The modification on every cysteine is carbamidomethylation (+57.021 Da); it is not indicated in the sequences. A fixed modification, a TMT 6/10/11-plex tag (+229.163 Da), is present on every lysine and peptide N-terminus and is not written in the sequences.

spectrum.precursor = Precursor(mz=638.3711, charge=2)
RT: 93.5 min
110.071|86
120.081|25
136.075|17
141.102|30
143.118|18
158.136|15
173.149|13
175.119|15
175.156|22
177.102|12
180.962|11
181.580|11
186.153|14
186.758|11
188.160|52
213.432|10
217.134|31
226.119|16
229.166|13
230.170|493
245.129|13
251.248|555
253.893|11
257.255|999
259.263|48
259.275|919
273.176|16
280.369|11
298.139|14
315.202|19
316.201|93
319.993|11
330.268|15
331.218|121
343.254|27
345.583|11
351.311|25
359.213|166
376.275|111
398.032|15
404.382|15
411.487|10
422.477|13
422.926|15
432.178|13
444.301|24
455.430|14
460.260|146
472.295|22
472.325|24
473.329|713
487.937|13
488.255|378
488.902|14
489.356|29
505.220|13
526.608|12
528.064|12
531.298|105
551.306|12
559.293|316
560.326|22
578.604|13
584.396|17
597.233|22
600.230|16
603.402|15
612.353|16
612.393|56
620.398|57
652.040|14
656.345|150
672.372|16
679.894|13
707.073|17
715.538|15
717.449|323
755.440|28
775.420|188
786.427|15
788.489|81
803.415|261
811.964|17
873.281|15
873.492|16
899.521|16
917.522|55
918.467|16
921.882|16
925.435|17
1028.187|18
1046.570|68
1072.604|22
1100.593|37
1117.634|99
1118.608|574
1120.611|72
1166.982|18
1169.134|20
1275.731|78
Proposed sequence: EEAPFPK
Certainty: very high
Chemical formula: C54[13C]8H96N10[15N]2O16 | Explained intensity: 44%
Ion assignments: {"y2": 473.329, "whole tag": 230.170, "b2": 488.255, "y4": 717.449, "b3": 559.293, "b5": 803.415, "a5": 775.420, "b1": 359.213, "b4": 656.345, "a2": 460.260, "a1": 331.218, "y1": 376.275, "a3": 531.298, "y5": 788.489, "p": 1275.731, "y3": 620.398, "y6": 917.522, "immonium F": 120.081, "y6-H2O": 899.521, "internal EAP": 298.139}

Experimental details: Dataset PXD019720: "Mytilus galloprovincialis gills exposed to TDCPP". The sample under study is from Mytilus galloprovincialis. Sample details: run type: fraction series; material: gills; mixed conditions: control, solvent control (acetone) and TDCPP 10 µg/L at 7 and 28 days; extract: high pH reversed-phase peptide fraction; fraction: fraction 3. Protease for the digest: trypsin. Recorded on LTQ Orbitrap Elite.